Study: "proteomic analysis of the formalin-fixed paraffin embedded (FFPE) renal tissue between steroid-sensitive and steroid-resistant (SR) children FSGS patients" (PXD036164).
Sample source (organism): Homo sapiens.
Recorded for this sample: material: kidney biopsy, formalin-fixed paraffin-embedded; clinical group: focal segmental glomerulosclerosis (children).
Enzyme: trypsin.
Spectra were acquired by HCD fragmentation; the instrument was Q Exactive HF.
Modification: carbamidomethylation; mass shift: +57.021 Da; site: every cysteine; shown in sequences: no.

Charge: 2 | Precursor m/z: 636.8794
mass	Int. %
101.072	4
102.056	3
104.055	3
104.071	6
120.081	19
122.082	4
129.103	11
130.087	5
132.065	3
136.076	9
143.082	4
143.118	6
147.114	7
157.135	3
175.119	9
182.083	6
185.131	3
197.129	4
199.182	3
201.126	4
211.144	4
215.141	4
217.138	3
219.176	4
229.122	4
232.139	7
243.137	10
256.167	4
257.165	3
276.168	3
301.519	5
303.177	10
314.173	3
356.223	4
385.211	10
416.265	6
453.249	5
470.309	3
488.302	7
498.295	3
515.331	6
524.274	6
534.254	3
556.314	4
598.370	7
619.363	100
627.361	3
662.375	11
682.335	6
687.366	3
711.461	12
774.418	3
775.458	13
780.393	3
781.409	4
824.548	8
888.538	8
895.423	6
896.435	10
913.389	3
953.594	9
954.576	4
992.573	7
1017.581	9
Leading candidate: AAIELLM[Oxidation]VLAGR
Confidence in the match: 99%
Other candidates: none
Elemental formula: C56H101N15O16S
Precursor error: +13.4 ppm
Bonds covered: 10 of 11
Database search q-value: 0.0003
Protein's organism: Homo sapiens
Observed mass: 1271.744 Da
Residues the ladder does not order: none
Peak assignments: 102.056 is imm E | 104.055 is imm M | 143.082 is b(2) | 175.119 is y(1) | 232.139 is y(2) | 256.167 is b(3) | 303.177 is y(3) | 314.173 is internal AIE | 356.223 is internal IEL | 385.211 is b(4) | 416.265 is y(4) | 498.295 is b(5) | 515.331 is y(5) | 598.370 is y(6)-CH4SO | 662.375 is y(6) | 775.458 is y(7) | 888.538 is y(8) | 1017.581 is y(9)